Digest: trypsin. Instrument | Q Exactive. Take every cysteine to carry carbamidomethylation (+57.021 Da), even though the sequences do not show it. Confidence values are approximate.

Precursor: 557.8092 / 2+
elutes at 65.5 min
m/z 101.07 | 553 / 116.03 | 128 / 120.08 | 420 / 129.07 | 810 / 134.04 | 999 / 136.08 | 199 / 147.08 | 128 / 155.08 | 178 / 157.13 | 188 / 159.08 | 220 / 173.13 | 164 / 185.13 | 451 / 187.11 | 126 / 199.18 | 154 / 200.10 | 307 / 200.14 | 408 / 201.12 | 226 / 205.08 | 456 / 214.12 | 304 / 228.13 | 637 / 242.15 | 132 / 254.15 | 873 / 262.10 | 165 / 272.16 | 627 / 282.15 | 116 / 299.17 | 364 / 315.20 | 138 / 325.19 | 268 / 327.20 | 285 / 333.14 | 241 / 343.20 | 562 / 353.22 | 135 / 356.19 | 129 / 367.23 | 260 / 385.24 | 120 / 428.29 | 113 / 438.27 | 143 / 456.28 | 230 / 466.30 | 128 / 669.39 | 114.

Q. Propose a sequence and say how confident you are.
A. ASLALVNLAGAD 99%

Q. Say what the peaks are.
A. 101.07 is AG-CO internal, 116.03 is y1-H2O, 129.07 is AG internal, 134.04 is y1, 157.13 is LA-CO internal, 159.08 is b2, 173.13 is SL-CO internal, 185.13 is LA internal, 200.10 is AGA internal, 200.14 is NL-CO internal, 201.12 is SL internal, 205.08 is y2, 214.12 is VN internal, 228.13 is NL internal, 242.15 is LAG internal, 254.15 is b3-H2O, 262.10 is y3, 272.16 is b3, 299.17 is NLA internal, 315.20 is a4, 325.19 is b4-H2O, 327.20 is LVN internal, 333.14 is y4, 343.20 is b4, 356.19 is NLAG internal, 385.24 is SLAL internal, 428.29 is a5, 438.27 is b5-H2O, 456.28 is b5, 669.39 is b7

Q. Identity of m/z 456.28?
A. m/z 456.28: b5, the first 5 residues (ASLAL), charge 1+.

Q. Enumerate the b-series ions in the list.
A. b2, b3, b4, b5 and b7.

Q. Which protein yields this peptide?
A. Pentapeptide repeat (Synpcc7942_0415, Q31R72), residues 263 to 274.